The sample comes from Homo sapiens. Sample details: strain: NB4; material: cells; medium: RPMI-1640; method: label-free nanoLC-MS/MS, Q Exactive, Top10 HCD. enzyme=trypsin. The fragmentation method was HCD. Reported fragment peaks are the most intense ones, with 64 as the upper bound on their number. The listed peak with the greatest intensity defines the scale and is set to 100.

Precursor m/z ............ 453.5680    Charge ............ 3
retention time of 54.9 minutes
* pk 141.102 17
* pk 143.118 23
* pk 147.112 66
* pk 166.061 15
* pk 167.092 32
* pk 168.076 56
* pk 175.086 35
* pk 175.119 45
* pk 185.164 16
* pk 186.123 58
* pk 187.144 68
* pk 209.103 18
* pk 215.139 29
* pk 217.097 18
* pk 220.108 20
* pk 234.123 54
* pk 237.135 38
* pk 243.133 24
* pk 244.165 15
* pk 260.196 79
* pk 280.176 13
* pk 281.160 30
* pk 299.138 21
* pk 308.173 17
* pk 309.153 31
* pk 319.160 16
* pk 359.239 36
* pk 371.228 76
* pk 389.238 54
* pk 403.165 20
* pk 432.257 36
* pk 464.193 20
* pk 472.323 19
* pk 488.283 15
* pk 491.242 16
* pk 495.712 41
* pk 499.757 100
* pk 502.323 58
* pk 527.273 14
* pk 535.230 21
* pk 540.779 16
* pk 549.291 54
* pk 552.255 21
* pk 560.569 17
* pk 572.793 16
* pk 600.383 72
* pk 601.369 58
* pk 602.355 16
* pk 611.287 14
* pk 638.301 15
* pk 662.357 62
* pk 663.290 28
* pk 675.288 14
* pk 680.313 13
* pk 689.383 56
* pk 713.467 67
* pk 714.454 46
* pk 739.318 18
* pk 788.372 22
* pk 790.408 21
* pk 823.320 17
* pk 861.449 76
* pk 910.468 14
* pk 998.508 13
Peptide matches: {"NFVHAQC(cam)LELK": "secure"}
Calculated monoisotopic mass: 1357.6813 Da | Mass error: +0.7 ppm | Intensity explained: 38% | Taxon: Homo sapiens | Observed mass: 1357.682 Da
Ion assignments: 147.112 [y1], 260.196 [y2], 389.238 [y3], 502.323 [y4], 662.357 [y5], 790.408 [y6], 861.449 [y7], 998.508 [y8], 499.757 [y8^2+], 549.291 [y9^2+], 371.228 [y3-H2O], 491.242 [y8-NH3^2+], 540.779 [y9-NH3^2+], 552.255 [b5-NH3], 680.313 [b6-NH3], 234.123 [a2], 308.173 [int. VHA], 403.165 [int. C(cam)LE]